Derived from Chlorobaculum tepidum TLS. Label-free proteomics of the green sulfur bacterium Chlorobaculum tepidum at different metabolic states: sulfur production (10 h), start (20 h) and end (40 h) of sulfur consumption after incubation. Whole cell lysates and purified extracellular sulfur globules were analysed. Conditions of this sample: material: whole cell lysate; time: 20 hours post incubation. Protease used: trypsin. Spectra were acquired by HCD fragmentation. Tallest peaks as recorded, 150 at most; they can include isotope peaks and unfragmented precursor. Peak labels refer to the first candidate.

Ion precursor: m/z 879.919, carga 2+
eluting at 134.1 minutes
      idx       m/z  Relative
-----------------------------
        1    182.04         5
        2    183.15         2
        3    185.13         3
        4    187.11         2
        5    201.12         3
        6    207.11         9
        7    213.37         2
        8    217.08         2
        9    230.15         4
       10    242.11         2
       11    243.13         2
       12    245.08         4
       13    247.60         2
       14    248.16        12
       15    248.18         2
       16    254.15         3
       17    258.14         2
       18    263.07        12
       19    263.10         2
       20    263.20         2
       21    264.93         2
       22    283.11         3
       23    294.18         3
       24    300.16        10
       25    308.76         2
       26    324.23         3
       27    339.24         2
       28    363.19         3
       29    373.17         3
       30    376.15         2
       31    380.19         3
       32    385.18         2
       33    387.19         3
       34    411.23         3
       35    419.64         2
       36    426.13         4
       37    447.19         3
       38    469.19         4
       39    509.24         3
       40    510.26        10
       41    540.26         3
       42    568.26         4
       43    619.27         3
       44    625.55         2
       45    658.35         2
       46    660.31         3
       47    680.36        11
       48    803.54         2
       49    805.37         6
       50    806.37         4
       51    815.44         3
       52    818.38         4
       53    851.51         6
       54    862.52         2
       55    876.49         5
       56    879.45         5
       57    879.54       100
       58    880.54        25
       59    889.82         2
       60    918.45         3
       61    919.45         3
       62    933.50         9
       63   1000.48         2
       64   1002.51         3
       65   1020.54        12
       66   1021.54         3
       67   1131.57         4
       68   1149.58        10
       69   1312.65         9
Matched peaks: 248.16 -> y2 +TK | 363.19 -> y3 +D | 510.26 -> y4 +F | 680.36 -> y6 +GL | 876.49 -> y8 +PV | 933.50 -> y9 +G | 1020.54 -> y10 +S | 1149.58 -> y11 +E | 1312.65 -> y12 +Y | 185.13 -> b2 +AL | 300.16 -> b3 +D | 447.19 -> b4 +M(+15.99) | 230.15 -> y2-H2O | 1131.57 -> y11-H2O | 217.08 -> int(ES) | 242.11 -> int(SGP) | 254.15 -> int(GPV) | 263.07 -> int(DM(+15.99)) | 263.10 -> int(FD) | 376.15 -> int(LDM(+15.99)) | 426.13 -> int(DM(+15.99)Y) | 1021.54 -> y10 isotope
Top hit: ALDM(+15.99)YESGPVGLFDTK - confident, 99%
Modifications: oxidation on M4
Theoretical neutral mass: 1757.8182 Da
Bonds covered: 11 of 15
From protein: Malate dehydrogenase (mdh, P80039)
Position in protein: 42-57
Taxon: Chlorobaculum tepidum
Precursor neutral mass: 1757.823 Da